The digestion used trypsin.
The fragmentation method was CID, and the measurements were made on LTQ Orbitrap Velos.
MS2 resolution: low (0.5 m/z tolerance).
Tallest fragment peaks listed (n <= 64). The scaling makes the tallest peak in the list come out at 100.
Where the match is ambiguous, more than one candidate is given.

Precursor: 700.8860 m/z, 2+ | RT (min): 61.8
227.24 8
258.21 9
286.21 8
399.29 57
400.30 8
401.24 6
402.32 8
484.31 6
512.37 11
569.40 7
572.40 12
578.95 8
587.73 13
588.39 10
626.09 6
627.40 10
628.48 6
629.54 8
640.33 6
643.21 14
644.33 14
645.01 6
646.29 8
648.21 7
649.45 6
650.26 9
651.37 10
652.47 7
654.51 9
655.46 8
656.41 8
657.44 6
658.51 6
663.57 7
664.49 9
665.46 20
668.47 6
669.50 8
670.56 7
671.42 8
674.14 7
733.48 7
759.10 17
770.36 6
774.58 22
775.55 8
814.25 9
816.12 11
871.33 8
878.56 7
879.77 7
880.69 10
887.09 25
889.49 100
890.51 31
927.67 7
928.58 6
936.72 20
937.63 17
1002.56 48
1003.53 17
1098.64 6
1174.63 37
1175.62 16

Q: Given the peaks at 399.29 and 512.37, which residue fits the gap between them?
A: The residue mass of leucine or isoleucine (L/I) is 113.08, which matches the gap of 113.08.

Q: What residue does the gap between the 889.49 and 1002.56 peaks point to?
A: Here the gap is 113.07, a match for leucine or isoleucine (L/I) with its residue mass of 113.08.

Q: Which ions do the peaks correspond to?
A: 402.32 (y4), 572.40 (y6), 774.58 (y8), 889.49 (y9), 1002.56 (y10), 1174.63 (y11), 644.33 (y12++), 227.24 (b2), 399.29 (b3), 512.37 (b4), 627.40 (b5), 1098.64 (b10), 286.21 (y3-NH3), 669.50 (y7-H2O), 578.95 (y11-H2O++), 484.31 (a4), 400.30 (b3 M+1), 775.55 (y8 M+1), 890.51 (y9 M+1), 1003.53 (y10 M+1), 1175.62 (y11 M+1)

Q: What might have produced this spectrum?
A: LLD(cam)IDSDGIVGVK - 90%

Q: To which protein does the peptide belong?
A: GH15296p (Scp1, Q8MSI2), residues 112 to 124.

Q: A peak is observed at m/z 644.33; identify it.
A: You are looking at y12++ at m/z 644.33, which corresponds to the last 12 residues (LDIDSDGIVGVK), charge 2+.